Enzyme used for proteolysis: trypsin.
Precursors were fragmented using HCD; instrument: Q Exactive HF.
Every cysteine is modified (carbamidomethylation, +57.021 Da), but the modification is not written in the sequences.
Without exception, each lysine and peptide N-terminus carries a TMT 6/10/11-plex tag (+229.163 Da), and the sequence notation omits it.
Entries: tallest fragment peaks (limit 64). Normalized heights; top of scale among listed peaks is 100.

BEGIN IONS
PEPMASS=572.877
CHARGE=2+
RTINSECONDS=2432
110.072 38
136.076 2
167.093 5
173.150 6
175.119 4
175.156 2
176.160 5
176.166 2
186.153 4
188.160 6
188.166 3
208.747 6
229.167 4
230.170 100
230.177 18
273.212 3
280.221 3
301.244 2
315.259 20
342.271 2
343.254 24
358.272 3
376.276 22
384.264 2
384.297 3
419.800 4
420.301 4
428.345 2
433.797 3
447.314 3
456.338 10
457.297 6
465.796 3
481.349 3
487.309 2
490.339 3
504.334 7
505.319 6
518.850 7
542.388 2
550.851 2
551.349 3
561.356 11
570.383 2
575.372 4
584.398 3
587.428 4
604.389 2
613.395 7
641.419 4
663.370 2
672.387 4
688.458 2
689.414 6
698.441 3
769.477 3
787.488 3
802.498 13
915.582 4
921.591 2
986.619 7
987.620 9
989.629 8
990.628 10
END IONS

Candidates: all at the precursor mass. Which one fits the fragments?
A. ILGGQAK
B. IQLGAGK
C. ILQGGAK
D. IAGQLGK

Best fit: C
b and y ions matched in the spectrum: 10 for A, 8 for B, 12 for C and 4 for D.

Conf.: very high, 99%
Ion assignments:
* 376.276 = y1
* 447.314 = y2
* 504.334 = y3
* 561.356 = y4
* 689.414 = y5
* 802.498 = y6
* 343.254 = b1
* 456.338 = b2
* 584.398 = b3
* 641.419 = b4
* 698.441 = b5
* 769.477 = b6
* 487.309 = y3-NH3
* 672.387 = y5-NH3
* 315.259 = a1
* 428.345 = a2
* 230.170 = cleaved tag